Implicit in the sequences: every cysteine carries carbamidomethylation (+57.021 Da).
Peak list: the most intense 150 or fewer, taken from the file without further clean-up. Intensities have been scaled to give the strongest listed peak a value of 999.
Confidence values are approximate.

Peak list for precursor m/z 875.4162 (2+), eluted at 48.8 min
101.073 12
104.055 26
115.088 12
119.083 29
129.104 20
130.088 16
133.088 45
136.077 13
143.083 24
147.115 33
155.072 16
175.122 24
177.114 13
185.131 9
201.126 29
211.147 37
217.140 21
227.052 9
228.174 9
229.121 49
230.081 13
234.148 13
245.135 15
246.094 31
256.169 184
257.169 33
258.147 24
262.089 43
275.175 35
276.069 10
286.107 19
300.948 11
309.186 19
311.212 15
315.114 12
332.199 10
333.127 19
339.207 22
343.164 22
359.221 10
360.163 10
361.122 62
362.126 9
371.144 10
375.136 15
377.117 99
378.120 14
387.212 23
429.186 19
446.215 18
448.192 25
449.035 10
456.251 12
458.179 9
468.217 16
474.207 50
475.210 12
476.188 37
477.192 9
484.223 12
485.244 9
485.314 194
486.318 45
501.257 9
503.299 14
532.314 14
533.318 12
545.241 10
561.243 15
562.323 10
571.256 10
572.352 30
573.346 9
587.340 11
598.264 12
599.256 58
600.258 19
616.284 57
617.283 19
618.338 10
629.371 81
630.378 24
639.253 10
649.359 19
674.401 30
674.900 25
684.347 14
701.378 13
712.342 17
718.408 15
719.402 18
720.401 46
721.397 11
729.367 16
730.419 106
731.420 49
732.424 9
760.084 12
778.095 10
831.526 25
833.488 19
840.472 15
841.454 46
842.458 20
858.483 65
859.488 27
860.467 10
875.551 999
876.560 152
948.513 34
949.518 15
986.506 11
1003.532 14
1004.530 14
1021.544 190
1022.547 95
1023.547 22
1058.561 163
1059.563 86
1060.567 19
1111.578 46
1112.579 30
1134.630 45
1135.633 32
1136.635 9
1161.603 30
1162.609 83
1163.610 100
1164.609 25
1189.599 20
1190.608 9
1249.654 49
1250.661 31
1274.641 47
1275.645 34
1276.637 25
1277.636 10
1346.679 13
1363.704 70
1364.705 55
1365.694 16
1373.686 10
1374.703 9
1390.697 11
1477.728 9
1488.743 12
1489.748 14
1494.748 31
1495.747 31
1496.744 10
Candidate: TCDVYYDIASSQLSK
Reliability: 0.90
Lower-ranked matches: none close
PTMs: only the fixed ones | Molecular formula: C75H116N18O28S | Theoretical neutral mass: 1748.7927 Da | Precursor mass error: +14.4 ppm | Explained intensity: 12% | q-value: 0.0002 | From protein: ABC transporter ATP-binding protein (RAK27_16595, A0AAW9K7V0) | Residues: 558-572 | Organism: Carnobacterium maltaromaticum | Residues whose order the peaks leave open: T1-C2, S11-L13
Labelled peaks: 377.117 (b3); 1274.641 (y11); 1111.578 (y10); 720.401 (y7); 262.089 (b2); 476.188 (b4); 1275.645 (y11 isotope); 948.513 (y9); 147.115 (y1); 1112.579 (y10 isotope); 448.192 (a4); 129.104 (y1-18); 833.488 (y8); 649.359 (y6); 130.088 (y1-17); 949.518 (y9 isotope); 378.120 (b3 isotope); 1489.748 (y13 isotope); 136.077 (Imm-Y); 234.148 (y2); 1488.743 (y13); 101.073 (Imm-Q); 562.323 (y5); 639.253 (b5); 477.192 (b4 isotope); 458.179 (b4-18)
Looks chimeric with: AAIMNDIYQTGSPLQK (2+, m/z 875.46): 143.083 (b2); 256.169 (b3); 275.175 (y2); 387.212 (b4); 485.314 (y4); 501.257 (b5); 572.352 (y5); 616.284 (b6); 629.371 (y6); 729.367 (b7); 730.419 (y7); 858.483 (y8); 1021.544 (y9); 1134.630 (y10); 1249.654 (y11); 1363.704 (y12); 1494.748 (y13)

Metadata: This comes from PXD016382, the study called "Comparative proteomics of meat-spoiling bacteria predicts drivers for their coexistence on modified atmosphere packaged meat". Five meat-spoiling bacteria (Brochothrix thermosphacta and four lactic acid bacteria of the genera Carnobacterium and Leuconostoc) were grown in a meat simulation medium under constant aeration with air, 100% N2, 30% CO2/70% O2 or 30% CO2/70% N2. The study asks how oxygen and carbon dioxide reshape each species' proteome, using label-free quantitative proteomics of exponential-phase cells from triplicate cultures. The sample: material: bacterial cells; medium: meat simulation medium; time: exponential growth phase. Protease for the digest: trypsin. Spectra were recorded on Q Exactive HF-X using HCD fragmentation.